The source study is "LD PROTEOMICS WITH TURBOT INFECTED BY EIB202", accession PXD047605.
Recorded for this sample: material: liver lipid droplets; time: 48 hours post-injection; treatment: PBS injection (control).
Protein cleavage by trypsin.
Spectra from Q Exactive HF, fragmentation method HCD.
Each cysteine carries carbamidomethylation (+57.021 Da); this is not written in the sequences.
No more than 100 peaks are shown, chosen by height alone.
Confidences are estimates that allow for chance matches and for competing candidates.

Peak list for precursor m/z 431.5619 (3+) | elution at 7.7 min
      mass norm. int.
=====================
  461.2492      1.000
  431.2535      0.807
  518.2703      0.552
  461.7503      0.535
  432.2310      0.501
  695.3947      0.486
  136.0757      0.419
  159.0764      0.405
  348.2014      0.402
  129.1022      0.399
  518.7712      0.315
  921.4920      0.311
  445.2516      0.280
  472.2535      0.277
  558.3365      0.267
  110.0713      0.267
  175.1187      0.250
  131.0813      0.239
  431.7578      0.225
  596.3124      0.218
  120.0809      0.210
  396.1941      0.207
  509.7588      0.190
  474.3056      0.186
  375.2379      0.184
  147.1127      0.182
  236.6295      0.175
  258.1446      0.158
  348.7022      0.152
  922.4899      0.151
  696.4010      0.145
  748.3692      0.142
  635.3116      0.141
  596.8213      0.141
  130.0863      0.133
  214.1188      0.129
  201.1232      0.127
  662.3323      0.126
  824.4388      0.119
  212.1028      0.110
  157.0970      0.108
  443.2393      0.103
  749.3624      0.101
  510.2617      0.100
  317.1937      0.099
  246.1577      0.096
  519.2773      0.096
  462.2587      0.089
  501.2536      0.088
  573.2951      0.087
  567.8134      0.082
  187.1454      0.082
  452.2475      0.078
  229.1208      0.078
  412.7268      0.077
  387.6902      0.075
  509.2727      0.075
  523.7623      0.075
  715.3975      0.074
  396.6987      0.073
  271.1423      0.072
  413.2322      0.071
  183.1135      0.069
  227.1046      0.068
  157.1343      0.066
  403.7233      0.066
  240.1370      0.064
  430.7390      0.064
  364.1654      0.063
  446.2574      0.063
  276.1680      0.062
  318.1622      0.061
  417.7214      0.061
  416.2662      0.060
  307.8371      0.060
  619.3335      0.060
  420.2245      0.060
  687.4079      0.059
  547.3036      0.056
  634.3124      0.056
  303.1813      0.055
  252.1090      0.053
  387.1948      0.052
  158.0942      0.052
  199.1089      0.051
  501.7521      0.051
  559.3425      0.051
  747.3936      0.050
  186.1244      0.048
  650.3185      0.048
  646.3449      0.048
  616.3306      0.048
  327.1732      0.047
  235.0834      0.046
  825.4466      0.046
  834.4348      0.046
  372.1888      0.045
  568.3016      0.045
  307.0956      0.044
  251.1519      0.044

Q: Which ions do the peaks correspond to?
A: immonium H 110.0713, internal-GV-CO 129.1022, a2 131.0813, internal-GV 157.0970, y1-NH3 158.0942, b2 159.0764, y1 175.1187, internal-VN-CO 186.1244, internal-PE-CO 199.1089, internal-NP 212.1028, internal-VN 214.1188, internal-PE 227.1046, b3-H2O 240.1370, y2 246.1577, internal-HI 251.1519, b3 258.1446, internal-GVN 271.1423, y3 317.1937, y6 2+ 348.2014, y6 2+ iso1 348.7022, b4 372.1888, y7 2+ 412.7268, y7 2+ iso1 413.2322, y4 445.2516, y4 iso1 446.2574, y8-H2O 2+ 452.2475, y8 2+ 461.2492, y8 2+ iso1 461.7503, y9-NH3 2+ 509.7588, y9-NH3 2+ iso1 510.2617, y9 2+ 518.2703, y9 2+ iso1 518.7712, y9 2+ iso2 519.2773, y5 558.3365, y5 iso1 559.3425, y11 2+ 596.3124, y6 695.3947, y6 iso1 696.4010, y7 824.4388, y7 iso1 825.4466, y8 921.4920, y8 iso1 922.4899

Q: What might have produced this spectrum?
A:
* TGVNPEHIQAAR | 99%

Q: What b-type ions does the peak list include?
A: b2, b3 and b4.

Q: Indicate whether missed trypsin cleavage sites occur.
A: None were missed.

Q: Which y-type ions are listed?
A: y1, y2, y3, y4, y5, y6, y7, y8, y9 and y11.

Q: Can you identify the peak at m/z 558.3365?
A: The peak at m/z 558.3365 belongs to y5, i.e. the last 5 residues (IQAAR), charge 1+.